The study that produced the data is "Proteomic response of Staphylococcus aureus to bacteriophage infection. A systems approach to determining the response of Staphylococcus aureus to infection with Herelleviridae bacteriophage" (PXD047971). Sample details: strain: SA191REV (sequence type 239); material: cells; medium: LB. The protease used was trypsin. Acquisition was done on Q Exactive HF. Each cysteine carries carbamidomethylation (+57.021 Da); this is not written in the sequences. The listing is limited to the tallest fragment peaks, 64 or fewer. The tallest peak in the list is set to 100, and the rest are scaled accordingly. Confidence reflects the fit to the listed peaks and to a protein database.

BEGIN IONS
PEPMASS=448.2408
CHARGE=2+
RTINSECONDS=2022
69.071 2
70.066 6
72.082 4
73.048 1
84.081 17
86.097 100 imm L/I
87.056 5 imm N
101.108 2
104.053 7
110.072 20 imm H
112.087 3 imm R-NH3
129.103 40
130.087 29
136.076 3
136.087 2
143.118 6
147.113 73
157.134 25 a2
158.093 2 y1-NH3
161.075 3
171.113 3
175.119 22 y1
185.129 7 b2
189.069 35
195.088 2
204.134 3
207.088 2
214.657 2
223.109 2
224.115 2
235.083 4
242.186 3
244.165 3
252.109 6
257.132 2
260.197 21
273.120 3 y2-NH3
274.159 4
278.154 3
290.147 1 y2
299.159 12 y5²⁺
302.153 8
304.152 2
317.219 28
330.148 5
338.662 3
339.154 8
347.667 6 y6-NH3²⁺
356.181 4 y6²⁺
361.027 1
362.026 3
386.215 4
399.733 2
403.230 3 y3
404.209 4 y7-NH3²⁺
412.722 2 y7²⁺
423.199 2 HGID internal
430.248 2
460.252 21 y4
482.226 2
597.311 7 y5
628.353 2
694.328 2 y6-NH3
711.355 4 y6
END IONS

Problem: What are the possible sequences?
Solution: ALNHGIDR
Certainty: secure

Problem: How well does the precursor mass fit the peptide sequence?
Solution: Computed m/z 448.2409, giving -0.1 ppm error.